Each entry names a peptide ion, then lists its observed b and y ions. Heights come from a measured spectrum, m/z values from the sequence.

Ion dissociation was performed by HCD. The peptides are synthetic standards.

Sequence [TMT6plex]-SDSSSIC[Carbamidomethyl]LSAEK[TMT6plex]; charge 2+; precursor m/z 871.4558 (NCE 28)
432.229;100 <b2>
376.276;89 <y1>
936.502;54 <y6>
663.387;48 <y4>
806.409;44 <b6>
505.318;37 <y2>
693.325;33 <b5>
1310.682;33 <y10>
776.472;32 <y5>
966.440;31 <b7>
317.202;28 <b1>
1079.524;27 <b8>
576.355;26 <y3>
606.293;23 <b4>
1166.556;21 <b9>
1366.636;19 <b11>
519.261;15 <b3>
1237.593;14 <b10>
1136.618;12 <y8>
1425.709;11 <y11>
1049.586;10 <y7>

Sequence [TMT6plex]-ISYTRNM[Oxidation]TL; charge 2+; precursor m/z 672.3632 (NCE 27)
343.254;100 <b1>
606.816;56 <b8^2>
1001.472;54 <y8>
556.292;31 <b7^2>
233.150;19 <y2>
425.753;19 <b5^2>
430.286;19 <b2>
593.350;19 <b3>
482.774;16 <b6^2>
694.397;13 <b4>
914.440;11 <y7>
494.228;8 <y4>
751.377;6 <y6>

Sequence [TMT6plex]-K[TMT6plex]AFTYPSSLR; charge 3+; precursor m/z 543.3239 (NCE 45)
175.119;100 <y1>
453.794;85 <b4^2>
403.270;53 <b3^2>
559.320;53 <y5>
535.326;44 <b5^2>
329.736;33 <b2^2>
294.218;28 <b1^2>
1041.536;19 <y9>
823.431;17 <y7>
462.267;15 <y4>
587.428;15 <b1>
722.383;15 <y6>
970.499;12 <y8>
288.203;11 <y2>
906.581;11 <b4>
805.534;10 <b3>
375.235;9 <y3>
627.368;9 <b7^2>
658.465;8 <b2>
1069.645;6 <b5>
583.852;2 <b6^2>

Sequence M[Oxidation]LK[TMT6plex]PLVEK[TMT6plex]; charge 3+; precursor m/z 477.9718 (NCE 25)
309.696;100 <b3^2>
814.524;99 <y5>
407.765;68 <y5^2>
505.318;60 <y2>
604.387;55 <y3>
618.385;51 <b3>
586.394;33 <y6^2>
261.127;31 <b2>
464.299;23 <b6^2>
376.276;20 <y1>
414.764;18 <b5^2>
717.471;12 <y4>
528.820;3 <b7^2>
642.936;3 <y7^2>
302.697;2 <y3^2>
358.222;2 <b4^2>
359.239;2 <y4^2>
828.521;1 <b5>

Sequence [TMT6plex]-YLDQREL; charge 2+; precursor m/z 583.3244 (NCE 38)
621.345;100 <b3>
545.304;91 <y4>
453.256;20 <b5^2>
393.234;17 <b1>
506.318;16 <b2>
773.415;7 <y6>
517.777;5 <b6^2>
660.331;5 <y5>
132.102;4 <y1>
749.403;4 <b4>
417.246;3 <y3>

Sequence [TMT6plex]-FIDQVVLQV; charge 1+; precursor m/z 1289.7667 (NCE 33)
832.477;100 <b5>
931.545;86 <b6>
733.408;81 <b4>
605.350;80 <b3>
1044.629;40 <b7>
377.239;26 <b1>
490.323;20 <b2>
1172.688;17 <b8>
913.535;2 <y8>
246.145;1 <y2>
359.229;1 <y3>

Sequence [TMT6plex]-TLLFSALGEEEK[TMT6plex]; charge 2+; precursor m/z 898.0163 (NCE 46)
331.218;100 <b1>
444.302;76 <b2>
557.386;40 <b3>
376.276;25 <y1>
704.454;14 <b4>
505.318;11 <y2>
791.486;11 <b5>
634.361;6 <y3>
820.425;6 <y5>
862.524;4 <b6>
933.509;2 <y6>
1091.578;2 <y8>
975.608;1 <b7>
1004.546;1 <y7>

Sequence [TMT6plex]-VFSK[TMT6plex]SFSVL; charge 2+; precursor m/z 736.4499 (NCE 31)
670.903;100 <b8^2>
621.368;81 <b7^2>
577.852;35 <b6^2>
329.239;31 <b1>
1143.661;17 <y8>
504.318;14 <b5^2>
460.802;11 <b4^2>
476.307;10 <b2>
996.593;7 <y7>
563.339;4 <b3>
231.170;3 <y2>
920.597;1 <b4>
1154.697;1 <b6>
1241.729;1 <b7>

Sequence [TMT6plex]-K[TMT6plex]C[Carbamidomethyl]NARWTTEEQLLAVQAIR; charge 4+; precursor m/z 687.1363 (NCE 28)
659.352;100 <b12^3>
621.658;75 <b11^3>
657.404;62 <y6>
770.488;50 <y7>
586.367;38 <y5>
697.047;38 <b13^3>
487.299;25 <y4>
720.726;25 <b14^3>
931.983;25 <b11^2>
988.525;25 <b12^2>
578.971;12 <b10^3>

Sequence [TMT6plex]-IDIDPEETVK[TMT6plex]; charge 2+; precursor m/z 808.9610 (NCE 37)
686.392;100 <b4>
931.530;73 <y6>
458.281;67 <b2>
376.276;37 <y1>
343.254;17 <b1>
576.392;17 <y3>
475.344;12 <y2>
571.365;11 <b3>
705.434;11 <y4>
1041.530;7 <b7>
1046.557;7 <y7>
912.488;5 <b6>
1159.641;5 <y8>
1274.668;5 <y9>
1142.578;4 <b8>
834.477;3 <y5>
1241.646;2 <b9>
783.445;1 <b5>

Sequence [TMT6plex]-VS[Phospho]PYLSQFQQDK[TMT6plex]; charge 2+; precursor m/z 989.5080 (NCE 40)
376.276;100 <y1>
329.239;37 <b1>
491.303;19 <y2>
619.361;18 <y3>
747.420;18 <y4>
894.488;16 <y5>
1109.579;13 <y7>
1482.779;10 <y10>
1222.663;8 <y8>
496.237;6 <b2>
1022.547;5 <y6>
756.353;3 <b4>
869.437;3 <b5>
1385.726;2 <y9>

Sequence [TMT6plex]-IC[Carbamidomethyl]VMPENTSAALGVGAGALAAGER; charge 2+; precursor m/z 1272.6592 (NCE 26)
733.394;100 <b4>
602.353;33 <b3>
343.254;27 <b1>
872.458;20 <y10>
1028.548;17 <y12>
175.119;15 <y1>
503.285;15 <b2>
959.489;12 <b6>
432.220;9 <y4>
361.183;8 <y3>
744.400;7 <y8>
815.437;5 <y9>
1141.632;5 <y13>
1212.670;5 <y14>
1332.649;5 <b10>
1516.770;5 <b12>
1811.925;5 <y20>
616.341;4 <y6>
906.466;4 <y20^2>
1073.532;4 <b7>
1261.612;4 <b9>
1370.739;4 <y16>
1403.686;4 <b11>
1585.829;4 <y18>
687.378;3 <y7>
971.527;3 <y11>
1101.536;3 <y23^2>
1174.580;3 <b8>
1283.707;3 <y15>
830.447;1 <b5>
1471.786;1 <y17>

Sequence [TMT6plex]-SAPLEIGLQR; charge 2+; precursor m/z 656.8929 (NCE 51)
388.239;100 <b2>
317.202;91 <b1>
175.119;77 <y1>
598.376;32 <b4>
727.419;29 <b5>
485.292;15 <b3>
586.367;11 <y5>
303.178;10 <y2>
473.283;8 <y4>
416.262;4 <y3>
715.410;2 <y6>
840.503;2 <b6>
897.524;2 <b7>
925.547;2 <y8>
828.494;1 <y7>